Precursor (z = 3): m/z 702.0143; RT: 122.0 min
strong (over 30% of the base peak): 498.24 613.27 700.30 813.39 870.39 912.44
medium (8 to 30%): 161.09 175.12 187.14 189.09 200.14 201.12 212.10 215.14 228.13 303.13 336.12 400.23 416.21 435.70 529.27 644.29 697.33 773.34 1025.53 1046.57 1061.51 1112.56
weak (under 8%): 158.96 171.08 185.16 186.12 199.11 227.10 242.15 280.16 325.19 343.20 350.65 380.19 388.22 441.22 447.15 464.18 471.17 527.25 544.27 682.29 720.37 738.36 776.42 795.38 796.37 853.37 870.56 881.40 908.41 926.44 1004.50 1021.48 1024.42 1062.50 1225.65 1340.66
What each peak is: 175.12 y1 +R, 441.22 y3 +HE, 498.24 y4 +G, 613.27 y5 +N(deam), 700.30 y6 +S, 350.65 y6^2, 813.39 y7 +L, 912.44 y8 +V, 1025.53 y9 +L, 1112.56 y10 +S, 1225.65 y11 +L, 1340.66 y12 +D, 189.09 b2 +TS, 303.13 b3 +N, 416.21 b4 +L, 544.27 b5 +Q, 682.29 y6-18, 795.38 y7-18, 171.08 b2-18, 527.25 b5-17, 161.09 a2, 388.22 a4, 200.14 NL-28 internal, 201.12 LS internal, 228.13 NL internal, 242.15 LQ internal, 336.12 GYD internal, 464.18 QGYD internal
Match: TSNLQGYDLSLVLSN(deam)GHER 99%
Error: -1.0 ppm
Matched intensity: 53%
Protein's organism: Saccharomyces cerevisiae
Precursor neutral mass: 2103.021 Da

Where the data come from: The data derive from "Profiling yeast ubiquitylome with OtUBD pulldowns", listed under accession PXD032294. This sample is of Saccharomyces cerevisiae origin. Sample details: material: whole cell lysate, affinity pulldown eluate; medium: YPD; time: mid-exponential phase. Proteins were proteolysed with trypsin. Data acquired on Q Exactive.